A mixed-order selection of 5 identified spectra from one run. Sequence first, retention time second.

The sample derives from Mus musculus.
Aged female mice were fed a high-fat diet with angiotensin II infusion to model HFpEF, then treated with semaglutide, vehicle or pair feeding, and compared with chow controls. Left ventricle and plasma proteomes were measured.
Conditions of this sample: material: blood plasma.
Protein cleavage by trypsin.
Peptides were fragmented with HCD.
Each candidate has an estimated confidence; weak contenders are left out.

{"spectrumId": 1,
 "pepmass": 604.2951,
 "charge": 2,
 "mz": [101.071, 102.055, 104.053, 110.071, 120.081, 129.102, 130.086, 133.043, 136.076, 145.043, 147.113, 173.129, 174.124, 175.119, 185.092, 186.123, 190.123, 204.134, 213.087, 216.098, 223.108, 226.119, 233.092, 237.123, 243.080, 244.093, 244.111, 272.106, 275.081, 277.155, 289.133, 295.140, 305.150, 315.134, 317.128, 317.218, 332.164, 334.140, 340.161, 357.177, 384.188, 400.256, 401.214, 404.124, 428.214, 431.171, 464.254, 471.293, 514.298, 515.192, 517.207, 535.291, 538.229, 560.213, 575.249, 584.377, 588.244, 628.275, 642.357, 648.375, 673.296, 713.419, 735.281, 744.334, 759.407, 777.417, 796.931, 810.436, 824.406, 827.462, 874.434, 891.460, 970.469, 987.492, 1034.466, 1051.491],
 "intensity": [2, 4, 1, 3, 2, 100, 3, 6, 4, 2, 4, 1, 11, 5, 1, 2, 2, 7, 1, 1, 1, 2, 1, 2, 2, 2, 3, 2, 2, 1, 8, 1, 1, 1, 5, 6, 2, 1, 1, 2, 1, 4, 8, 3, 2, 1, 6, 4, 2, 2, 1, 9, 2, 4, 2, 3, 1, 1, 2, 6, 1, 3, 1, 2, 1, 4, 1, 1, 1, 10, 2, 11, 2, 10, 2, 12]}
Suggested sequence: (cam)-VC(cam)NELAM(ox)LGK (very likely)
Explained peaks:
  147.11 y1
  204.13 y2
  317.22 y3
  464.25 y4
  535.29 y5
  648.38 y6
  777.42 y7
  891.46 y8
  1051.49 y9
  317.13 b2
  431.17 b3
  560.21 b4
  673.30 b5
  744.33 b6
  130.09 y1-NH3
  186.12 y2-H2O
  400.26 y4-CH4SO
  471.29 y5-CH4SO
  584.38 y6-CH4SO
  713.42 y7-CH4SO
  759.41 y7-H2O
  827.46 y8-CH4SO
  874.43 y8-NH3
  987.49 y9-CH4SO
  1034.47 y9-NH3
  129.10 a1
  289.13 a2
  216.10 NE-CO internal
  244.09 NE internal
  275.08 C(cam)N internal
  332.16 LAM(ox) internal
  357.18 NEL internal
  404.12 C(cam)NE internal
  428.21 NELA internal
  517.21 C(cam)NEL internal
  102.06 immonium E
  104.05 immonium M
  133.04 immonium C(cam)
Elution time: 28.1 minutes

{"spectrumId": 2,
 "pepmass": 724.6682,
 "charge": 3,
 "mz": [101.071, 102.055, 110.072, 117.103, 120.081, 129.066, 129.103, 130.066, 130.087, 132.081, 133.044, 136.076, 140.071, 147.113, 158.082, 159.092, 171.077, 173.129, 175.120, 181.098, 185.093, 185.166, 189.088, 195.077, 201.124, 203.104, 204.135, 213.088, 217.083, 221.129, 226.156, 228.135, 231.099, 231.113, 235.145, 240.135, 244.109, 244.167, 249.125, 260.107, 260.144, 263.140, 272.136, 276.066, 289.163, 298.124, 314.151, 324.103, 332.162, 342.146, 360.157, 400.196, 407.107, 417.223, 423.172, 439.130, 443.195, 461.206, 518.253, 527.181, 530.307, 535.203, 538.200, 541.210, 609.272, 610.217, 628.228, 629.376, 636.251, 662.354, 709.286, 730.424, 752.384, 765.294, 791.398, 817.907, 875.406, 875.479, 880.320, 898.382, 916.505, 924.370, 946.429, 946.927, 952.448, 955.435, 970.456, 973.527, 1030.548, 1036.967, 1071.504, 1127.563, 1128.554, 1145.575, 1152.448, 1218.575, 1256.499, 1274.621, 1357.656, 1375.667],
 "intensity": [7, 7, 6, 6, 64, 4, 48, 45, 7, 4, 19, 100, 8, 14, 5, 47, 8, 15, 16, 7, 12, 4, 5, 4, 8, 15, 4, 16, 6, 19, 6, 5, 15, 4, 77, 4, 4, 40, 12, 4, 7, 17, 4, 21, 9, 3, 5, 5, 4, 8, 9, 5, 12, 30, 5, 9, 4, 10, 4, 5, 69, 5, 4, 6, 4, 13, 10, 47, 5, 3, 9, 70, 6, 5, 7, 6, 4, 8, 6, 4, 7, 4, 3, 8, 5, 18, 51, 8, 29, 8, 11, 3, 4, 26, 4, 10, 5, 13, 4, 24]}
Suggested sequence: VYC(cam)DMKTEN(deam)GGWTVIQNR (near certain)
Explained peaks:
  175.12 y1
  289.16 y2
  417.22 y3
  530.31 y4
  629.38 y5
  730.42 y6
  916.51 y7
  973.53 y8
  1030.55 y9
  1145.58 y10
  1274.62 y11
  1375.67 y12
  752.38 y13++
  817.91 y14++
  955.44 y16++
  1036.97 y17++
  263.14 b2
  423.17 b3
  538.20 b4
  898.38 b7
  1256.50 b11
  272.14 y2-NH3
  400.20 y3-NH3
  1127.56 y10-H2O
  1128.55 y10-NH3
  1357.66 y12-H2O
  946.43 y16-H2O++
  946.93 y16-NH3++
  235.15 a2
  173.13 TV-CO internal
  201.12 TV internal
  203.10 TE-CO internal
  213.09 TE-H2O internal
  231.10 TE internal
  244.11 GW internal
  260.14 MK internal
  276.07 C(cam)D internal
  324.10 YC(cam) internal
  407.11 C(cam)DM internal
  439.13 YC(cam)D internal
  535.20 C(cam)DMK internal
  101.07 immonium Q
  102.06 immonium E
  133.04 immonium C(cam)
  136.08 immonium Y
  159.09 immonium W
Elution time: 32.6 minutes

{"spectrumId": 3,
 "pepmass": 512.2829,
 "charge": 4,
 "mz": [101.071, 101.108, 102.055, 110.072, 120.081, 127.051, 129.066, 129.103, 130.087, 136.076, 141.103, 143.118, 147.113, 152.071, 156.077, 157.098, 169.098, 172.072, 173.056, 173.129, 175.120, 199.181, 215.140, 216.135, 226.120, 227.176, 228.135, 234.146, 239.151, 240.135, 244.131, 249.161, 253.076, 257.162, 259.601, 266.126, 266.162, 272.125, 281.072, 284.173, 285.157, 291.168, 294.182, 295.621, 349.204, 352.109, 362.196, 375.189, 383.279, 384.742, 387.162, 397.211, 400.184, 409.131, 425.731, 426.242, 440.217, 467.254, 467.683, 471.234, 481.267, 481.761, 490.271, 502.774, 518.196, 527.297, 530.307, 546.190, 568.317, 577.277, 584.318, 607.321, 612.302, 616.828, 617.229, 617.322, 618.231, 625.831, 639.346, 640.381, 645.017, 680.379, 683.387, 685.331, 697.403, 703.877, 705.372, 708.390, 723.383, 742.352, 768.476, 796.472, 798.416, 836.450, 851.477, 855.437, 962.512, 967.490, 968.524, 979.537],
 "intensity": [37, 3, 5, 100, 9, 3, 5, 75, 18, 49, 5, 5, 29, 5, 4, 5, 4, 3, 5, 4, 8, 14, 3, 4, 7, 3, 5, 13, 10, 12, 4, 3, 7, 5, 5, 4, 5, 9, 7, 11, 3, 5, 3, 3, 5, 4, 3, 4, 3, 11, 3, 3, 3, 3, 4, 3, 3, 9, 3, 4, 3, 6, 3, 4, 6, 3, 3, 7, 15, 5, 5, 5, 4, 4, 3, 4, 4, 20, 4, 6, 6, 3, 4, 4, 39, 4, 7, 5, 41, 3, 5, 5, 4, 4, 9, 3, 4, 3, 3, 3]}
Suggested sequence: LLRQEGVDGVQKPDVQHK (near certain)
Explained peaks:
  147.11 y1
  284.17 y2
  723.38 y6
  362.20 y6++
  851.48 y7
  426.24 y7++
  979.54 y8
  490.27 y8++
  568.32 y10++
  625.83 y11++
  703.88 y13++
  607.32 y16+++
  645.02 y17+++
  227.18 b2
  383.28 b3
  640.38 b5
  697.40 b6
  349.20 b6++
  796.47 b7
  968.52 b9
  129.10 y1-H2O
  130.09 y1-NH3
  266.16 y2-H2O
  705.37 y6-H2O
  962.51 y8-NH3
  481.27 y8-H2O++
  481.76 y8-NH3++
  616.83 y11-H2O++
  617.32 y11-NH3++
  680.38 b6-NH3
  199.18 a2
  768.48 a7
  157.10 GV internal
  173.06 DG internal
  228.14 VQ internal
  257.16 QK internal
  266.13 QH internal
  272.13 GVD internal
  285.16 GVQ internal
  400.18 DGVQ internal
  440.22 PDVQ internal
  471.23 RQEG internal
  527.30 LRQE internal
  577.28 PDVQH internal
  101.07 immonium Q
  101.11 immonium K
  102.06 immonium E
  110.07 immonium H
Elution time: 13.5 minutes

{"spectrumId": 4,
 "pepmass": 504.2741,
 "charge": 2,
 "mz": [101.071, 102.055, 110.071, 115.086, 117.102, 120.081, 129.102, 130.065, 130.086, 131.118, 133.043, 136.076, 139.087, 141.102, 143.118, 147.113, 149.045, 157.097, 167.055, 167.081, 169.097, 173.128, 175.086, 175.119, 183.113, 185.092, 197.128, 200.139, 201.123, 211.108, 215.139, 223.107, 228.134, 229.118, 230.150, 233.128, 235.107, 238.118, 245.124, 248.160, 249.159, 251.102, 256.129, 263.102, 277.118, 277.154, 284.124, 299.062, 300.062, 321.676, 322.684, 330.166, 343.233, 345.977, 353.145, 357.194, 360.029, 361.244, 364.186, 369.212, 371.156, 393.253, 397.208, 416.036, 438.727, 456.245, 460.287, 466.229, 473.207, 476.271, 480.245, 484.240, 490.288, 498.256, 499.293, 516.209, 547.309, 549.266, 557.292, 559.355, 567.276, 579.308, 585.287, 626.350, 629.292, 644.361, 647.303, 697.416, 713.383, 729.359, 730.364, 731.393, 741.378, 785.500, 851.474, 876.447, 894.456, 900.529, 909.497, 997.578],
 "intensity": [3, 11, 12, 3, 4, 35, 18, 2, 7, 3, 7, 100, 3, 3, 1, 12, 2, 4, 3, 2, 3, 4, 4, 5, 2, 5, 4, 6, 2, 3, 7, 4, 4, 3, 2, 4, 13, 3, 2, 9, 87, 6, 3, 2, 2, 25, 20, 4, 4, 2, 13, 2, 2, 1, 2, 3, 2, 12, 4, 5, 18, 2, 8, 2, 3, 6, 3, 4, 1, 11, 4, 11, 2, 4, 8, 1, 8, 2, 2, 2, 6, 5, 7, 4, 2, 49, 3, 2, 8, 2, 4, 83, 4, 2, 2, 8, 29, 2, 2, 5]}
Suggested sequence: IYSPADLTK (near certain)
Explained peaks:
  147.11 y1
  248.16 y2
  361.24 y3
  476.27 y4
  547.31 y5
  644.36 y6
  322.68 y6++
  731.39 y7
  894.46 y8
  277.15 b2
  364.19 b3
  647.30 b6
  129.10 y1-H2O
  130.09 y1-NH3
  230.15 y2-H2O
  343.23 y3-H2O
  626.35 y6-H2O
  713.38 y7-H2O
  357.19 y7-H2O++
  876.45 y8-H2O
  438.73 y8-H2O++
  629.29 b6-H2O
  249.16 a2
  141.10 PA-CO internal
  157.10 SP-CO internal
  167.08 SP-H2O internal
  169.10 PA internal
  185.09 SP internal
  197.13 LT-H2O internal
  201.12 DL-CO internal
  215.14 LT internal
  223.11 YS-CO internal
  229.12 DL internal
  238.12 SPA-H2O internal
  251.10 YS internal
  256.13 SPA internal
  284.12 PAD internal
  330.17 DLT internal
  371.16 SPAD internal
  397.21 PADL internal
  498.26 PADLT internal
  136.08 immonium Y
Elution time: 27.5 minutes

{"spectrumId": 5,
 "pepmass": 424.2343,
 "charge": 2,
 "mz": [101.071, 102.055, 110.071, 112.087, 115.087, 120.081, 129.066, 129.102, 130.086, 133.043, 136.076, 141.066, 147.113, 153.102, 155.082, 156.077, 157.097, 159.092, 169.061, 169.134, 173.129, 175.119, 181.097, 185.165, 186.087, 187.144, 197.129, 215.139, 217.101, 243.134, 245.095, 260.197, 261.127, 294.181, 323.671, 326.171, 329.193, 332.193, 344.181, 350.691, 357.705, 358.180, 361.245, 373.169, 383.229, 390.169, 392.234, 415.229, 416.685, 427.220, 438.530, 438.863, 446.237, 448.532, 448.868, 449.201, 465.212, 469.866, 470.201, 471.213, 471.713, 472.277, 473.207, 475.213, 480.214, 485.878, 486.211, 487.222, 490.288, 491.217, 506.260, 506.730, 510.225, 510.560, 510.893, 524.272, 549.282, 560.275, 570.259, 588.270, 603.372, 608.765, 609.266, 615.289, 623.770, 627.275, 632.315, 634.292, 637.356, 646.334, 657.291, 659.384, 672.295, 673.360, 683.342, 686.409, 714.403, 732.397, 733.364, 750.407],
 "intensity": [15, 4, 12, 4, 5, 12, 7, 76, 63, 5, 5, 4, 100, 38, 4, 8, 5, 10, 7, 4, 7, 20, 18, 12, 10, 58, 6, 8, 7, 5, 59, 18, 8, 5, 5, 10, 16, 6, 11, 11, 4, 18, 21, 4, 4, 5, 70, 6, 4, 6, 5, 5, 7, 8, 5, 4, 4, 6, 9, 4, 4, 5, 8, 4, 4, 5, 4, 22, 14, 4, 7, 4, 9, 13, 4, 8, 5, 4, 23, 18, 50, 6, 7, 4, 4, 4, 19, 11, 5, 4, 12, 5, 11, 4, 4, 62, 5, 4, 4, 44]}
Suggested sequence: PM(ox)LETLK (near certain)
Explained peaks:
  147.11 y1
  260.20 y2
  361.25 y3
  490.29 y4
  603.37 y5
  750.41 y6
  245.10 b2
  358.18 b3
  487.22 b4
  588.27 b5
  129.10 y1-H2O
  130.09 y1-NH3
  472.28 y4-H2O
  686.41 y6-CH4SO
  732.40 y6-H2O
  181.10 b2-CH4SO
  294.18 b3-CH4SO
  524.27 b5-CH4SO
  570.26 b5-H2O
  637.36 b6-CH4SO
  683.34 b6-H2O
  217.10 a2
  560.28 a5
  392.23 precursor-CH4SO++
  415.23 precursor-H2O++
  326.17 LET-H2O internal
  344.18 LET internal
  390.17 M(ox)LE internal
  491.22 M(ox)LET internal
  102.06 immonium E
Elution time: 18.2 minutes